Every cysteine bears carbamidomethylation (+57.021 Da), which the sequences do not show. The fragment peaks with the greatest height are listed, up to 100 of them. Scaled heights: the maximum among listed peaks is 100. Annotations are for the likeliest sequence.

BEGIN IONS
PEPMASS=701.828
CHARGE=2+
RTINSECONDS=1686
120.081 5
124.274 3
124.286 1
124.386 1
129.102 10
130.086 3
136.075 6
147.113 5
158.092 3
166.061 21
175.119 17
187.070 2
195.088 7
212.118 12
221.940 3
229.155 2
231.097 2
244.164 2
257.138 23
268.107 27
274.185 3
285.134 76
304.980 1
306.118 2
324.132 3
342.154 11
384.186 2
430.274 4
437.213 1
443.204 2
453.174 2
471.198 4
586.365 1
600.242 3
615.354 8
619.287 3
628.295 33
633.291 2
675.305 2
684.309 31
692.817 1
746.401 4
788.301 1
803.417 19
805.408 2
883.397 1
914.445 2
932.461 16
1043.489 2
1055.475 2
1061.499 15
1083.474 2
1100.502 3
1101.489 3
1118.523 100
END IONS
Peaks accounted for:
| m/z | ion |
|---|---|
| 120.081 | imm(F) |
| 158.092 | y(1)-NH3 |
| 175.119 | y(1) |
| 187.070 | internal GE |
| 195.088 | internal HG |
| 257.138 | a(2) |
| 274.185 | y(2) |
| 285.134 | b(2) |
| 306.118 | internal HGE-H2O |
| 324.132 | internal HGE |
| 342.154 | b(3) |
| 430.274 | y(4) |
| 443.204 | a(4) |
| 453.174 | internal HGEE |
| 471.198 | b(4) |
| 600.242 | b(5) |
| 615.354 | y(6) |
| 619.287 | y(12)-H2O++ |
| 628.295 | y(12)++ |
| 692.817 | p-H2O++ |
| 746.401 | y(7) |
| 788.301 | b(7) |
| 803.417 | y(8) |
| 914.445 | y(9)-H2O |
| 932.461 | y(9) |
| 1043.489 | y(10)-H2O |
| 1061.499 | y(10) |
| 1100.502 | y(11)-H2O |
| 1101.489 | y(11)-NH3 |
| 1118.523 | y(11) |
Putative IDs:
1. FHGEEGMGQGVVR | confident
PTMs: none
Calculated monoisotopic mass: 1401.6459 Da
Matched intensity: 72%
Cleavages seen: 10 of 12
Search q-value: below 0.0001
Organism: Mus musculus
Neutral mass: 1401.641 Da

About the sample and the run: The sample material stems from Mus musculus. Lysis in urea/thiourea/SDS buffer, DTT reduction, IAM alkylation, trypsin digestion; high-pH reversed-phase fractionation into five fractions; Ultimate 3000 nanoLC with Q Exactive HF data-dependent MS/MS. The sample: material: male germ cells; time: round spermatids; fraction: fraction 1. Digestion: trypsin. Recorded with HCD fragmentation (instrument: Q Exactive HF).